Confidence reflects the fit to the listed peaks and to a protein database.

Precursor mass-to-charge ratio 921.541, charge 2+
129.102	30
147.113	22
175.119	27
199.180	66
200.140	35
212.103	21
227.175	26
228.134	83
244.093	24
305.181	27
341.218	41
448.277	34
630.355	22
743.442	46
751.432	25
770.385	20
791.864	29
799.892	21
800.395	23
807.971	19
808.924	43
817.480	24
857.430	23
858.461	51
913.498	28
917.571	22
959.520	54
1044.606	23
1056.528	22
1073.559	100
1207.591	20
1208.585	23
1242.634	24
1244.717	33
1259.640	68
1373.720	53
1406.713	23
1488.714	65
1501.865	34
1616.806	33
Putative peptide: NLIKESLNLIQATVGTK
ID confidence: strong, 90%
Modified residues: none; Formula: C81H144N22O26; Protein's organism: Nezara viridula
Fragment assignments: 129.102 (y1-H2O); 147.113 (y1); 200.140 (a2); 228.134 (b2); 305.181 (y3); 341.218 (b3); 751.432 (y14^2+); 807.971 (y15^2+); 817.480 (y8); 1044.606 (y10); 1244.717 (y12); 1501.865 (y14)

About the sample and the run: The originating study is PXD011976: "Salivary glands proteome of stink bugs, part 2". Sample from Nezara viridula. The digestion used trypsin. The mass spectrometer used for acquisition was Q Exactive Plus.